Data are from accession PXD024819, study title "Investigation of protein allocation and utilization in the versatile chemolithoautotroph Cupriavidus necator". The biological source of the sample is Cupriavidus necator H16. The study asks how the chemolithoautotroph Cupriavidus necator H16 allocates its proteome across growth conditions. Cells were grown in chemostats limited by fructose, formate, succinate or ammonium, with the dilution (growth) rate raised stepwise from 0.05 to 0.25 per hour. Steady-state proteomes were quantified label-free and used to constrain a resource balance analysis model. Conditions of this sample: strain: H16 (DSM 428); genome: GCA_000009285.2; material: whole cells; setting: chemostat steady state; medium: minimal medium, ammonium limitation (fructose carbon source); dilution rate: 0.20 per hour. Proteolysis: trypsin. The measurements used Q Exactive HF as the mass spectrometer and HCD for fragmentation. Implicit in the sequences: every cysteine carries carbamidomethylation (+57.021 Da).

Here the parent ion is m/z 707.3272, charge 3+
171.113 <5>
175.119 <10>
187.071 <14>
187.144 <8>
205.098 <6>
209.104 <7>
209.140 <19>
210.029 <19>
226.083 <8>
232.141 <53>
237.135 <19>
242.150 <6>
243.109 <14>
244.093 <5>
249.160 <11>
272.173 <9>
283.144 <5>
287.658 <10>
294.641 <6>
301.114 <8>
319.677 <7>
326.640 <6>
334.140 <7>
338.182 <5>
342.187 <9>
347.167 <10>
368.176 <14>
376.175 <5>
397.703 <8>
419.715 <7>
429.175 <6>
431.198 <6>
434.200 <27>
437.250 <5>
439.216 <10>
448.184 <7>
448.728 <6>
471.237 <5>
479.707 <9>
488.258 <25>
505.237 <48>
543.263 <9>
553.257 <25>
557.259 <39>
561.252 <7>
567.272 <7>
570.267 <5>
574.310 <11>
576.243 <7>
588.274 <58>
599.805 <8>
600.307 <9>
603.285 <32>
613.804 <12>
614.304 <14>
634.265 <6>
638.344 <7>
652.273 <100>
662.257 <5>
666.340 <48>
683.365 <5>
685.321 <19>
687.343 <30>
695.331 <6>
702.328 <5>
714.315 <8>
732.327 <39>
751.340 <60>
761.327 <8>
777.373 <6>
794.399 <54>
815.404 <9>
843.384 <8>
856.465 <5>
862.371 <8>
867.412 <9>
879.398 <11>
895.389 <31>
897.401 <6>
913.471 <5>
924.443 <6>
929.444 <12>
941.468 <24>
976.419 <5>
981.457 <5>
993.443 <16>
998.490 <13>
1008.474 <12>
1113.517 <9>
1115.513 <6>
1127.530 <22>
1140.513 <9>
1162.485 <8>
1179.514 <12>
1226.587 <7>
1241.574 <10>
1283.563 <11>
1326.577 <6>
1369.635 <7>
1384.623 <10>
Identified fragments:
mz,ion
175.119,y1 +R
232.141,y2 +G
347.167,y3 +D
434.200,y4 +S
505.237,y5 +A
652.273,y6 +M[Oxidation]
326.640,y6++
751.340,y7 +V
376.175,y7++
879.398,y8 +Q
993.443,y9 +N
1179.514,y11 +GE
1326.577,y12 +F
368.176,b3 +VMH
439.216,b4 +A
553.257,b5 +N
666.340,b6 +I
794.399,b7 +Q
397.703,b7++
941.468,b8 +F
471.237,b8++
998.490,b9 +G
1127.530,b10 +E
1241.574,b11 +N
1369.635,b12 +Q
685.321,b12++
588.274,y6-CH4SO
634.265,y6-H2O
294.641,y6-CH4SO++
687.343,y7-CH4SO
815.404,y8-CH4SO
862.371,y8-NH3
431.198,y8-H2O++
929.444,y9-CH4SO
976.419,y9-NH3
1115.513,y11-CH4SO
1162.485,y11-NH3
777.373,b7-NH3
924.443,b8-NH3
981.457,b9-NH3
638.344,a6
913.471,a8
187.071,internal GE
205.098,internal FG
209.104,internal HA
226.083,internal EN-H2O
242.150,internal IQ
243.109,internal NQ
244.093,internal EN
301.114,internal GEN
334.140,internal FGE
429.175,internal GENQ
448.184,internal FGEN
Candidate: VMHANIQFGENQVM[Oxidation]ASDGR [0.99]
Elemental formula: C87H138N28O30S2
Calculated monoisotopic mass: 2118.9575 Da
Cleavages seen: 16 of 18
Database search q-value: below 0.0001
Neutral mass: 2118.960 Da
Order taken from the database: V1-H3